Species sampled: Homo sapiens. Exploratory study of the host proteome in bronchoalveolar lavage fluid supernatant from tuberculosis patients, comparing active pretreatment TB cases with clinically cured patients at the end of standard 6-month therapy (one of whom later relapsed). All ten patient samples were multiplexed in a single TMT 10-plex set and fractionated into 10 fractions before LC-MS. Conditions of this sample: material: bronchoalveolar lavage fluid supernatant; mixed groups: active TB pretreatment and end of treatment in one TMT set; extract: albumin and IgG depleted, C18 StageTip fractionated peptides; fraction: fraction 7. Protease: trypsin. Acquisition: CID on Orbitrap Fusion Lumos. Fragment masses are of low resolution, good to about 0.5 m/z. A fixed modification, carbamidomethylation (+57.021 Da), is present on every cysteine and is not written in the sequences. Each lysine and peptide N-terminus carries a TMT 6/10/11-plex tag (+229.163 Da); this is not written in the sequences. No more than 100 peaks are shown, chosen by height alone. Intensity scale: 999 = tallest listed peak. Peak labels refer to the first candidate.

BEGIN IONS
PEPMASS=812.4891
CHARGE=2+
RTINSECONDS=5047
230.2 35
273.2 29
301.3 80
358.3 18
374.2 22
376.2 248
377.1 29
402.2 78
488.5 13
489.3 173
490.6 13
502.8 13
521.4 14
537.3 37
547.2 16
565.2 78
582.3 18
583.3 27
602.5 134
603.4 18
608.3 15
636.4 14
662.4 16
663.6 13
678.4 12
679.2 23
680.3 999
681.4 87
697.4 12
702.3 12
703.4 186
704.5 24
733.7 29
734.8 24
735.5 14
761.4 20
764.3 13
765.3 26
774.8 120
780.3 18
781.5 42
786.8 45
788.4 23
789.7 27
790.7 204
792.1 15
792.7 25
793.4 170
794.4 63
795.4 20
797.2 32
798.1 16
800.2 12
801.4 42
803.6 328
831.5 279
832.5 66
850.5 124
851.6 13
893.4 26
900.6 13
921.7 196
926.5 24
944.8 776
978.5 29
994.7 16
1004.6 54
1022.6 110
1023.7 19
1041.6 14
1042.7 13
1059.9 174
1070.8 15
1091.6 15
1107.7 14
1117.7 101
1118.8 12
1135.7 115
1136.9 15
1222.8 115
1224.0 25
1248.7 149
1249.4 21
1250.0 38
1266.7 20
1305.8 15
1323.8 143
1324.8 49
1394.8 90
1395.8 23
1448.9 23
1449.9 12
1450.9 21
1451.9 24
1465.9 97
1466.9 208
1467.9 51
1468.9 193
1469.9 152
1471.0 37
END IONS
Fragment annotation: 680.3 b4, 944.8 y7, 803.6 parent-H2O^2, 831.5 y6, 376.2 y1, 921.7 b7, 703.4 y4, 1059.9 y8, 489.3 y2, 793.4 b5, 1248.7 b10, 1323.8 y10, 602.5 y3, 850.5 b6, 774.8 y5, 1222.8 y9, 1135.7 b9, 1022.6 b8, 1117.7 b9-H2O, 681.4 b4 13C, 301.3 b1, 565.2 b3, 402.2 b2, 794.4 b5 13C, 1004.6 b8-H2O, 1324.8 y10 13C, 537.3 a3, 377.1 y1 13C, 273.2 a1, 704.5 y4 13C, 926.5 y7-H2O, 374.2 a2, 1023.7 b8 13C, 603.4 y3 13C, 1136.9 b9 13C, 851.6 b6 13C, 1118.8 b9-H2O 13C
Leading candidate: ATYDLGATLLK
Confidence: 99%
Modifications: only the fixed ones | Monoisotopic mass: 1622.9649 Da | Error: -0.8 ppm | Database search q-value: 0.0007 | Organism: Homo sapiens | Measured neutral mass: 1622.964 Da | Termini: one end was not made by the enzyme | Residues the ladder does not order: none